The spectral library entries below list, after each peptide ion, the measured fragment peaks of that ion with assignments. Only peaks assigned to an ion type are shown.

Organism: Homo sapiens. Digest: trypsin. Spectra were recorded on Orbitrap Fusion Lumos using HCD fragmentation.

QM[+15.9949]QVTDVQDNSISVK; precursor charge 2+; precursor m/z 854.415
147.113 ... 20 y1, 259.075 ... 42 b2-NH3, 276.101 ... 40 b2
333.213 ... 41 y3, 340.161 ... 12 b3-CH4SO, 387.133 ... 96 b3-NH3
404.160 ... 16 b3, 485.217 ... 15 b4-H2O, 486.199 ... 25 b4-NH3
533.330 ... 14 y5, 647.373 ... 25 y6, 762.399 ... 25 y7
845.410 ... 46 prec-H2O(2+), 845.911 ... 61 prec-H2O(2+) 13C, 890.459 ... 33 y8
989.529 ... 28 y9, 1104.555 ... 37 y10, 1205.601 ... 100 y11
1304.672 ... 26 y12, 1415.704 ... 13 y13-NH3, 1432.731 ... 13 y13
Estimated confidence: 0.99

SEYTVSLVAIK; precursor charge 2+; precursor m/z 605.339
136.076 ... 70 immonium Y, 147.113 ... 15 y1, 189.087 ... 89 a2
217.082 ... 100 b2, 237.123 ... 19 internal-YT-CO, 247.108 ... 10 internal-YT-H2O
260.197 ... 11 y2, 265.118 ... 22 internal-YT, 331.234 ... 29 y3
371.229 ... 14 internal-SLVA, 380.145 ... 17 b3, 430.302 ... 17 y4
463.182 ... 21 b4-H2O, 481.193 ... 11 b4, 488.297 ... 12 y9-H2O(2+)
543.388 ... 12 y5, 630.417 ... 87 y6, 729.487 ... 79 y7
830.535 ... 98 y8, 993.598 ... 95 y9
Estimated confidence: 0.99